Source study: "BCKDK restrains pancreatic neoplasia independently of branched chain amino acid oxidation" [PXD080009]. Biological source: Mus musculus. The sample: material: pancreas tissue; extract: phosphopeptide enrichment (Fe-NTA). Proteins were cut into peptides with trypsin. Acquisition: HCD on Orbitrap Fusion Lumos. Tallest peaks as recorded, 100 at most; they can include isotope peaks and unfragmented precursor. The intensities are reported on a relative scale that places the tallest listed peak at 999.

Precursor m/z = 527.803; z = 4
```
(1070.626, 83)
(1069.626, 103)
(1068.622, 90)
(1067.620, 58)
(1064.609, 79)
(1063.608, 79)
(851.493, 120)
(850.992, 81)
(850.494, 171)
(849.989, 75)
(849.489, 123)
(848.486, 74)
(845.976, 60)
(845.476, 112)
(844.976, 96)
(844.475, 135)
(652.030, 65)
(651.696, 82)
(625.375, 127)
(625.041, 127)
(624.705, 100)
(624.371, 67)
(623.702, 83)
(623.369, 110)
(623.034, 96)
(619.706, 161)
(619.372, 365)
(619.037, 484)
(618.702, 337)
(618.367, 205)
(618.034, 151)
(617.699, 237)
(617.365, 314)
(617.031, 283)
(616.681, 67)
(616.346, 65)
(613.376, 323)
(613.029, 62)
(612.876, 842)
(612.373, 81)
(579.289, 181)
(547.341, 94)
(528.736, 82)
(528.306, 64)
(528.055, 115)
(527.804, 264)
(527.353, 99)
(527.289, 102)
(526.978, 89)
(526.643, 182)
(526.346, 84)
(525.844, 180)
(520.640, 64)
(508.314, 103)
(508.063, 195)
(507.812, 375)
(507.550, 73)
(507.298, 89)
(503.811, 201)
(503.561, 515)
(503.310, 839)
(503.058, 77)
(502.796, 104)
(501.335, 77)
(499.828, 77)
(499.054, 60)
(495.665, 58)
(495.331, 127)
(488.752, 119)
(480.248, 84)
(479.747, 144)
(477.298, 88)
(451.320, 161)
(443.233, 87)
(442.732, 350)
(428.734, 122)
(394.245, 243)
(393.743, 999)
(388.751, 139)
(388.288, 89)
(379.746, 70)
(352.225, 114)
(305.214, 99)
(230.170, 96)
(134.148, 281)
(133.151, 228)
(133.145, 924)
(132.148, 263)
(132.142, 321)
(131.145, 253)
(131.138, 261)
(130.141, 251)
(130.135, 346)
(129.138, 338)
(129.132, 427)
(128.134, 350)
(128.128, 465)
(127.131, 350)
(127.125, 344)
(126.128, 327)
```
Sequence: [TMTpro]-LERT[Phospho]PEK[TMTpro]DK[TMTpro], probability 99%
Mods: a TMTpro tag on the N-terminus, phosphorylation on T4, a TMTpro tag on K7 and a TMTpro tag on K9
Chemical formula: C71[13C]21H158N17[15N]6O29P
Theoretical neutral mass: 2107.1860 Da
Cleavages seen: 5 of 8
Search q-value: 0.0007
Protein: E3 ubiquitin-protein ligase RBBP6 (Rbbp6, P97868)
Location: 1191-1199
Measured neutral mass: 2107.183 Da
What each peak is: 126.13 [reporter ion]; 127.13 [reporter ion]; 127.13 [reporter ion]; 128.13 [reporter ion]; 128.13 [reporter ion]; 129.13 [reporter ion]; 129.14 [reporter ion]; 130.14 [reporter ion]; 130.14 [reporter ion]; 131.14 [reporter ion]; 131.15 [reporter ion]; 132.14 [reporter ion]; 132.15 [reporter ion]; 133.15 [reporter ion]; 133.15 [reporter ion]; 134.15 [reporter ion]; 305.21 [cleaved tag]; 352.23 [b3^2]; 393.74 [b4-98^2]; 394.25 [b4-98^2 iso1]; 442.73 [b4^2]; 443.23 [b4^2 iso1]; 451.32 [y1]; 499.83 [y3^2]; 503.31 [p-98^4]; 503.56 [p-98^4 iso1]; 503.81 [p-98^4 iso2]; 527.80 [p^4]; 528.06 [p^4 iso1]; 528.31 [p^4 iso2]; 547.34 [b2]; 612.88 [y5^2]; 613.38 [y5^2 iso1]